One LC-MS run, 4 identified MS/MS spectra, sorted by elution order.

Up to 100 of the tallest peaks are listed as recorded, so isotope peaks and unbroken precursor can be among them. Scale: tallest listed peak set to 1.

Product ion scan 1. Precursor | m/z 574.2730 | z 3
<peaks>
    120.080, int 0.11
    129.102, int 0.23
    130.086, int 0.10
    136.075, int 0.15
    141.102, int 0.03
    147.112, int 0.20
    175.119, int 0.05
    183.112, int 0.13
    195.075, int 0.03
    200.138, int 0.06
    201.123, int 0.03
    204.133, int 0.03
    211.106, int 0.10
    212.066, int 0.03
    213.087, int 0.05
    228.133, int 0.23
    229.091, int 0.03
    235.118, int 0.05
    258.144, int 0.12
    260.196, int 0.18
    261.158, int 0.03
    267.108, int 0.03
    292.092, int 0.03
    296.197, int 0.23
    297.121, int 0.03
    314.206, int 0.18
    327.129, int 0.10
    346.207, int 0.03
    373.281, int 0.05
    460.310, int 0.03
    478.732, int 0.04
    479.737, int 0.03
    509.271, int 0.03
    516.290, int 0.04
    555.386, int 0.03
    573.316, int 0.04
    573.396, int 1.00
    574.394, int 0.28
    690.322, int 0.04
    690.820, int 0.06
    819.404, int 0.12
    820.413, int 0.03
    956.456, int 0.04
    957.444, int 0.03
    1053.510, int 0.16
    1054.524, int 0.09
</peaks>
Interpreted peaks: 120.080 Imm-F; 129.102 y1-H2O; 130.086 y1-NH3; 136.075 Imm-Y; 147.112 y1; 200.138 a2; 211.106 b2-NH3; 213.087 int(PD); 228.133 b2; 229.091 int(NN); 235.118 int(PH); 258.144 y2-NH3; 327.129 int(NPD); 346.207 y3; 478.732 y7²⁺; 509.271 y4; 690.322 y11²⁺; 690.820 y11²⁺ M+1; 819.404 y6; 820.413 y6 M+1; 956.456 y7; 1053.510 y8
Best candidate: LNNPDNPHFYYAQK, 99%
Calculated mass: 1719.8005 Da
Residues whose order the peaks leave open: L1-N2, P4-N6, F9-Y10, A12-Q13

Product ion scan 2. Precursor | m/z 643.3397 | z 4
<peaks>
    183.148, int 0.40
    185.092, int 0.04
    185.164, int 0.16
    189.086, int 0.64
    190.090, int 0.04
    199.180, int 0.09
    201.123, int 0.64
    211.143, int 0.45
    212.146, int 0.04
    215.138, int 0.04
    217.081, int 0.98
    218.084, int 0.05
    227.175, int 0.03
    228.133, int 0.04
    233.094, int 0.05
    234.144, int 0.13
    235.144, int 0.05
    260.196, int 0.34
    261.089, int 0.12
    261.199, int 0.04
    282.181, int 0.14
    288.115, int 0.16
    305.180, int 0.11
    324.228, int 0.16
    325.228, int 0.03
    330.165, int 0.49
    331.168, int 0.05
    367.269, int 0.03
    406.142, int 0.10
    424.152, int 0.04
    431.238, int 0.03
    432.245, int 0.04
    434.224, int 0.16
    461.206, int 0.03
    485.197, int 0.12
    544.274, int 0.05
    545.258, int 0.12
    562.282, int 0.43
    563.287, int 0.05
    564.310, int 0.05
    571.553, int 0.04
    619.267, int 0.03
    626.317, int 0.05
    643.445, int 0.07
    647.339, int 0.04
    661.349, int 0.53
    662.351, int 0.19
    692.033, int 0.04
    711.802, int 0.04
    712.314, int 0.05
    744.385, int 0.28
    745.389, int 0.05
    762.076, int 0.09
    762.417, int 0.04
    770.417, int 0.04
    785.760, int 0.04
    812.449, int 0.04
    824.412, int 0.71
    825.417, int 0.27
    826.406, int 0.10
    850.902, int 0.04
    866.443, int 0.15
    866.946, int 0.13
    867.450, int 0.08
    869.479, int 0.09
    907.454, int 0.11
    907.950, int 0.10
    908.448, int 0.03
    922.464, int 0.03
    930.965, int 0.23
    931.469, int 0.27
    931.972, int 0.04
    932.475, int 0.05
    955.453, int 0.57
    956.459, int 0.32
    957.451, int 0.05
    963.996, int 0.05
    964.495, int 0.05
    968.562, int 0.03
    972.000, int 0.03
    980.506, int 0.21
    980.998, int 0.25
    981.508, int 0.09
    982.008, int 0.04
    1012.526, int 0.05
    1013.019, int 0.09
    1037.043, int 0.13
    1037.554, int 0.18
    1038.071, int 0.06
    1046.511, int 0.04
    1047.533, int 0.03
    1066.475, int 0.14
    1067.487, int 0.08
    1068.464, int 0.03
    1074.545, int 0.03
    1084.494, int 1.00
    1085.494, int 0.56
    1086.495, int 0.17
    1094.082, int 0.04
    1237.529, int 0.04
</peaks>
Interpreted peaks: 189.086 a2; 190.090 a2 M+1; 217.081 b2; 218.084 b2 M+1; 260.196 y2; 261.199 y2 M+1; 282.181 int(APL); 288.115 b3; 324.228 int(PLI); 325.228 int(PLI) M+1; 432.245 y4; 485.197 int(PSQGD); 647.339 y6; 744.385 y7; 745.389 y7 M+1; 866.443 y15²⁺; 866.946 y15²⁺ M+1; 867.450 y15²⁺ M+2; 922.464 y16-NH3²⁺; 930.965 y16²⁺; 931.469 y16²⁺ M+1; 931.972 y16²⁺ M+2; 932.475 y16²⁺ M+3; 972.000 y17-NH3²⁺; 980.506 y17²⁺; 1037.043 y18²⁺; 1037.554 y18²⁺ M+1
Best candidate: SEAPLIVEGHRPPKEWPSQGDIK, 99%
Calculated mass: 2569.3289 Da
Residues whose order the peaks leave open: S1-E2, P4-L5, G9-W16, S18-Q19, G20-D21, I22-K23

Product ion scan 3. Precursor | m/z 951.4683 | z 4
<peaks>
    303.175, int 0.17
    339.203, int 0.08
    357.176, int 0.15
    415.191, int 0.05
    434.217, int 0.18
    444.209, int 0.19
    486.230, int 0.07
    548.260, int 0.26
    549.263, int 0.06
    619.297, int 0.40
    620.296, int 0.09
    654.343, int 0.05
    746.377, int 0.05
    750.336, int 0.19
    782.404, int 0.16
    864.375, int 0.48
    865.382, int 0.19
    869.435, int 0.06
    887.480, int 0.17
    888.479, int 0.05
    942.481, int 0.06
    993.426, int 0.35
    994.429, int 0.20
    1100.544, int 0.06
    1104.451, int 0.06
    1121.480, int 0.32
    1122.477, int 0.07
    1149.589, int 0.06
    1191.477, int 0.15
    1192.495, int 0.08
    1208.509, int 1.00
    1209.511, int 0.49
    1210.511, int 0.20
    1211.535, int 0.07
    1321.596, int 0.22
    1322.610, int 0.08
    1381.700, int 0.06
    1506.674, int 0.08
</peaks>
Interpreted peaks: 303.175 y2; 339.203 int(PLQ); 357.176 b3; 415.191 int(SNVN); 434.217 y3; 444.209 b4; 548.260 y4; 549.263 y4 M+1; 619.297 y5; 620.296 y5 M+1; 654.343 b6; 750.336 y6; 782.404 b7; 864.375 y7; 865.382 y7 M+1; 942.481 b18²⁺; 993.426 y8; 994.429 y8 M+1; 1104.451 y9-NH3; 1121.480 y9; 1122.477 y9 M+1; 1191.477 y10-NH3; 1208.509 y10; 1209.511 y10 M+1; 1210.511 y10 M+2; 1321.596 y11; 1322.610 y11 M+1; 1506.674 y13
Best candidate: LNESPLQGTNKPGISEAFISNVNAISQENMANMQR, 90%
Calculated mass: 3801.8414 Da
Residues whose order the peaks leave open: L1-E3, P5-L6, G8-F18, I19-V22, N23-A24, Q34-R35

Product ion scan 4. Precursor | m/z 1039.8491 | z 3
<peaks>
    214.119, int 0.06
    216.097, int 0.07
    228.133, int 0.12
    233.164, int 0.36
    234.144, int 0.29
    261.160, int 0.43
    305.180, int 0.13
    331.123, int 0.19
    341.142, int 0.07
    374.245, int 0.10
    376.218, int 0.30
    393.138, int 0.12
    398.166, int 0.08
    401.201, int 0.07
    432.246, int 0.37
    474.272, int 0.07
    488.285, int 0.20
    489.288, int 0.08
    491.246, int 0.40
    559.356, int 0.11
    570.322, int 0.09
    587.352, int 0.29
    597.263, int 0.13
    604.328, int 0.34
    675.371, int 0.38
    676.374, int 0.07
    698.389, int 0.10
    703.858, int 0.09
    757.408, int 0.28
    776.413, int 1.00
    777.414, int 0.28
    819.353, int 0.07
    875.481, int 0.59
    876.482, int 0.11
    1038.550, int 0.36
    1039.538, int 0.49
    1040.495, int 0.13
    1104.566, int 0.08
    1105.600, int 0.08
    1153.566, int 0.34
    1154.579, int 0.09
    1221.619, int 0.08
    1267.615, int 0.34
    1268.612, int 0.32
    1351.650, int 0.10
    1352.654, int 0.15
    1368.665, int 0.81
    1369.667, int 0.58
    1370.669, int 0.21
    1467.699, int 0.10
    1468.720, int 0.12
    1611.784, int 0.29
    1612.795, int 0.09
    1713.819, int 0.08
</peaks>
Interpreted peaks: 214.119 int(NV); 216.097 int(TN); 228.133 int(LN); 233.164 a2; 234.144 y2; 261.160 b2; 305.180 y3; 331.123 int(TND); 374.245 b3; 376.218 y4; 393.138 int(NYD); 401.201 int(TALD); 488.285 b4; 489.288 b4 M+1; 491.246 y5; 559.356 a5; 570.322 b5-NH3; 587.352 b5; 604.328 y6; 675.371 y7; 676.374 y7 M+1; 698.389 b7-NH3; 776.413 y8; 777.414 y8 M+1; 875.481 y9; 876.482 y9 M+1; 1105.600 b10; 1153.566 y11; 1267.615 y12; 1268.612 y12 M+1; 1368.665 y13; 1369.667 y13 M+1; 1370.669 y13 M+2; 1611.784 y16; 1612.795 y16 M+1
Best candidate: FLLNVGALNYDNATGSVTNDYVTALDAASK, 99%
Calculated mass: 3116.5302 Da
Residues whose order the peaks leave open: F1-L2, G6-Y10, D11-T14, G15-V17, D20-Y21, S29-K30

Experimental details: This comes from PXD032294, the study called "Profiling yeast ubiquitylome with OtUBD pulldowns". The sample derives from Saccharomyces cerevisiae. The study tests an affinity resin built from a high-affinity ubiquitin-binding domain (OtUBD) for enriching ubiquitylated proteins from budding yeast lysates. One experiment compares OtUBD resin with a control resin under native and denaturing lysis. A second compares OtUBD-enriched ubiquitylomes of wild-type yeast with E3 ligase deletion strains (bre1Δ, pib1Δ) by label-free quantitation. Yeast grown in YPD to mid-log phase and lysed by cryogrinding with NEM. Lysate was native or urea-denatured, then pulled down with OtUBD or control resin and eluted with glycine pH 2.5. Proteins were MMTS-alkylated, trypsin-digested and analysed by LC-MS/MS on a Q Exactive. Recorded for this sample: material: whole cell lysate, affinity pulldown eluate; medium: YPD; time: mid-exponential phase. Enzyme: trypsin. Mass spectrometer used: Q Exactive.